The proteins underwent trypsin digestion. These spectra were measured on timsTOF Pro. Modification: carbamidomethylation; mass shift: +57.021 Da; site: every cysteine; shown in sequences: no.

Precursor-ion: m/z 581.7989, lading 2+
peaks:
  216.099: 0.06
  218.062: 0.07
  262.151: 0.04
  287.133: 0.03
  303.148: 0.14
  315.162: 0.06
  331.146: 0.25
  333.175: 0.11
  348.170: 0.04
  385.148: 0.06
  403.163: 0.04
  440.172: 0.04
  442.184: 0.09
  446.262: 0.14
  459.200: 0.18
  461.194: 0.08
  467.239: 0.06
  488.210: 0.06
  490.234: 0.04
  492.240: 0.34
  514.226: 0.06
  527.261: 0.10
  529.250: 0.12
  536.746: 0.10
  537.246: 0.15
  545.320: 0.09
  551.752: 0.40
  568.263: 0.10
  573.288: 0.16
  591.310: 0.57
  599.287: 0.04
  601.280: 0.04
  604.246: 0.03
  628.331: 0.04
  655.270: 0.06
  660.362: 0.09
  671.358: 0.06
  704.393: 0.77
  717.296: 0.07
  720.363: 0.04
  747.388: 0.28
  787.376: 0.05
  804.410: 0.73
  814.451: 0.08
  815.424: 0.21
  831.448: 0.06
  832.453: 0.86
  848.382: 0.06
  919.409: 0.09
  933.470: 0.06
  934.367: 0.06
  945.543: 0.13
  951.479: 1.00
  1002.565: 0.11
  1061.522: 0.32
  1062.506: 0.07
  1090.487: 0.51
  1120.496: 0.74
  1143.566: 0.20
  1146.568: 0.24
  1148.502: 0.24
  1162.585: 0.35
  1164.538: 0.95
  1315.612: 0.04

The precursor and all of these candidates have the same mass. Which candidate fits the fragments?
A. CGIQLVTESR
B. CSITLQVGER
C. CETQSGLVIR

A
The b and y ions that match come to 11 for A, 1 for B and 1 for C.

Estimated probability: 0.99
Labelled peaks: b2 218.06 | y2 262.15 | a3 303.15 | b3 331.15 | b4-NH3 442.18 | b4 459.20 | y4 492.24 | p-NH3²⁺ 573.29 | y5 591.31 | b6 671.36 | y6 704.39 | y7-H2O 814.45 | y7-NH3 815.42 | y7 832.45 | y8 945.54 | y9 1002.57 | p 1162.59